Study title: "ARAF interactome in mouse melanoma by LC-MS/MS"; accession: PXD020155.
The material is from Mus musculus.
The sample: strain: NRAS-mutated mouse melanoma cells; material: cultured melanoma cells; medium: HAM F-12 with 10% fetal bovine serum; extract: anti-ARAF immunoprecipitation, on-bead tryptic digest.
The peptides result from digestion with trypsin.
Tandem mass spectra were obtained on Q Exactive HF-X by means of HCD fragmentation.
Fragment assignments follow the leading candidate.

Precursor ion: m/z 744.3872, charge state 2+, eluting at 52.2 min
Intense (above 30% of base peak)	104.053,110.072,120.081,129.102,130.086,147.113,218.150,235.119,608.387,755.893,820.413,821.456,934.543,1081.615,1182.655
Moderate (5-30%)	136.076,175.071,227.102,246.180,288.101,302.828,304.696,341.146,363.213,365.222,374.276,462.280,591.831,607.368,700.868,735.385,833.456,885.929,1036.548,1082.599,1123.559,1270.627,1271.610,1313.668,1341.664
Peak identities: y1 (147.113), y2 (218.150), y3 (365.222), y7 (821.456), y8 (934.543), y9 (1081.615), y10 (1182.655), y10^2+ (591.831), y12^2+ (700.868), b2 (175.071), b10 (1123.559), b11 (1270.627), b12 (1341.664), y1-18 (129.102), y1-17 (130.086), b3-18 (288.101), a12 (1313.668), precursor-18^2+ (735.385), M immonium (104.053), F immonium (120.081)
Rank 1: SSMTFLTRQAFAK
Est. probability: 99%
Modifications: none | Formula: C66H106N18O19S | Precursor mass error: -0.3 ppm | Bond coverage: 9 of 12 | Taxon: Mus musculus | Precursor neutral mass: 1486.760 Da | Residues whose order the peaks leave open: T7-A10